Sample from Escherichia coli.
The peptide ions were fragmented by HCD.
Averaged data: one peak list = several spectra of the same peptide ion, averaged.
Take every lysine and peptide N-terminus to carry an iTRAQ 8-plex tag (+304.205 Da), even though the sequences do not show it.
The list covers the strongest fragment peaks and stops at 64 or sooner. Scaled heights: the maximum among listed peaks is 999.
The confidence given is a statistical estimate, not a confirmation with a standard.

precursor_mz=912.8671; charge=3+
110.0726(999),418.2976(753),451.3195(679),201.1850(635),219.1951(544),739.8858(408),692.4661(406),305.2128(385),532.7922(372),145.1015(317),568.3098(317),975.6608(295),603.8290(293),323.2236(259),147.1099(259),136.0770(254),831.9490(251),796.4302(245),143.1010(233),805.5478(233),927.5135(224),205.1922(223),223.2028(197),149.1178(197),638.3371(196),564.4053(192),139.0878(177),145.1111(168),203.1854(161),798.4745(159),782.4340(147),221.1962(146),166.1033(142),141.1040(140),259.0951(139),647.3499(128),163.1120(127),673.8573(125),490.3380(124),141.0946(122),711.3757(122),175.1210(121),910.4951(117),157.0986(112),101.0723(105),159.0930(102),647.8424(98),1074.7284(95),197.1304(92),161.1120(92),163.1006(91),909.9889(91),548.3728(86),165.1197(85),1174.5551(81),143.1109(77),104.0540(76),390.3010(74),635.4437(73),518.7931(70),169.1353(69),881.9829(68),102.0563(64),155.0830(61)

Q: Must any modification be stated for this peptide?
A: No reportable modification.

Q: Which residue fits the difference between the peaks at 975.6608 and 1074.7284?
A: It works out to 99.0676, which fits valine (V) (residue mass 99.0684).

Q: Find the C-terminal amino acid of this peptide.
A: Lysine (K)

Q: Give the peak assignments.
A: {"immonium E": 102.06, "immonium H": 110.07, "VG internal": 157.10, "tag ion": 305.21, "a1": 390.30, "b1": 418.30, "y1": 451.32, "b7++": 532.79, "y2": 564.41, "b8++": 568.31, "b9++": 603.83, "y3": 635.44, "b10-H2O++": 638.34, "b10++": 647.35, "b10++ isotope": 647.84, "b11-H2O++": 673.86, "y4": 692.47, "b12++": 711.38, "b13++": 739.89, "b14++": 796.43, "b5": 798.47, "y5": 805.55, "b15++": 831.95, "b17++": 909.99, "b17++ isotope": 910.50, "b6": 927.51, "y7": 975.66, "y8": 1074.73}

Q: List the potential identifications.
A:
1. IAPPDEHAASAGGLAVGILGALK [high]

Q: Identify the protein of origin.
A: Trehalose-6-phosphate synthase (otsA, P31677), residues 11 to 33.